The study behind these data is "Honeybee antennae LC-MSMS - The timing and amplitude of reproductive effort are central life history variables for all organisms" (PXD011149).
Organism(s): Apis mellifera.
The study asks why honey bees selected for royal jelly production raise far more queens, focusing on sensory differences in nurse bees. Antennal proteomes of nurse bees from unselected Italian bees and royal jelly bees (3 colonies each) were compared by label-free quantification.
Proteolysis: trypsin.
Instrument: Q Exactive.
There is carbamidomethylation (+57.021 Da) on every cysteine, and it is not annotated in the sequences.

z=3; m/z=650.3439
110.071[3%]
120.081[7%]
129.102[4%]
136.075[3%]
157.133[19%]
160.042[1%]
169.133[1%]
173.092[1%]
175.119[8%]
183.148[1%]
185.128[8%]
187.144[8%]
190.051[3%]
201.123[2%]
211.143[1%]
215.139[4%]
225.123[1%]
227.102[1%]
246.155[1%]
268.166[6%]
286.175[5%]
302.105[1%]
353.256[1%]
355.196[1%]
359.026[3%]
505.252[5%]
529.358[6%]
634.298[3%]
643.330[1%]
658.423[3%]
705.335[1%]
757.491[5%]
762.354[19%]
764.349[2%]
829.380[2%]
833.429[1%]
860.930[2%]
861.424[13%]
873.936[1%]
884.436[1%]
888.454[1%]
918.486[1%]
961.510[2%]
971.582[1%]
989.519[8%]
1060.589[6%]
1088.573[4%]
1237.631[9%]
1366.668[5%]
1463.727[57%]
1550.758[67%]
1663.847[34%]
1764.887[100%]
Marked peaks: 175.119 y1, 246.155 y2, 505.252 y4, 634.298 y5, 705.335 y6, 762.354 y7, 861.424 y8, 1366.668 y13, 1463.727 y14, 1550.758 y15, 1663.847 y16, 1764.887 y17, 185.128 b2, 286.175 b3, 918.486 b9, 989.519 b10, 873.936 y17-H2O++, 268.166 b3-H2O, 157.133 a2, 187.144 internal-IT-CO, 201.123 internal-LS, 215.139 internal-IT
Best hit: AITLSPELAAVVGAEQMAR and a sodium ion in place of a proton (+21.982 Da), position not fixed by the fragments
Posterior probability: 90%
Protein: Upstream activation factor subunit spp27 (408520, A0A7M7R4L6)
Position in protein: 188-206
Measured neutral mass: 1948.010 Da